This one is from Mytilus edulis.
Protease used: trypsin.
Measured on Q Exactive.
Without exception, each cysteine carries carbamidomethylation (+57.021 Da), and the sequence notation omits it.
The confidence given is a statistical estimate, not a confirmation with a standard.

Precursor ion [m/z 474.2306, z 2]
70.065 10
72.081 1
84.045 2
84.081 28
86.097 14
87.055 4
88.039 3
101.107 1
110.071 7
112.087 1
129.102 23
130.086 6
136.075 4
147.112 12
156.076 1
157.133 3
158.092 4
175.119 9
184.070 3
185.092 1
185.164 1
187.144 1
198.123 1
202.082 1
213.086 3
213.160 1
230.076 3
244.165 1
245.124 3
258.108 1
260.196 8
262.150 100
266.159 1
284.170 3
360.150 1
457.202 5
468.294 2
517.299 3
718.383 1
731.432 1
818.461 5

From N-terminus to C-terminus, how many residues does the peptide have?
8 amino acid residues.

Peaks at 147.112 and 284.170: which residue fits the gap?
Taking the difference yields 137.058, in agreement with histidine (H), residue mass 137.059.

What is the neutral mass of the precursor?
946.447 Da, the result of (m/z minus 1.00728) times 2.

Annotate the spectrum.
84.081 immonium K-NH3
86.097 immonium L/I
87.055 a1
88.039 immonium D
101.107 immonium K
110.071 immonium H
129.102 y1-H2O
130.086 y1-NH3
136.075 immonium Y
147.112 y1
202.082 a2
230.076 b2
266.159 y2-H2O
284.170 y2
468.294 y4
718.383 y6

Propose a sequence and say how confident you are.
NDSYALHK
Certainty: 98%
Other candidates: -

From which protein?
PSMC5 (MEDL_56152, A0A8S3UCN0), residues 61 to 68.

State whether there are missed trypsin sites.
There are none.

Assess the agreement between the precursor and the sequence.
Theoretical m/z = 474.2327, thus error = -4.4 ppm.

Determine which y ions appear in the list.
y1, y2, y4 and y6.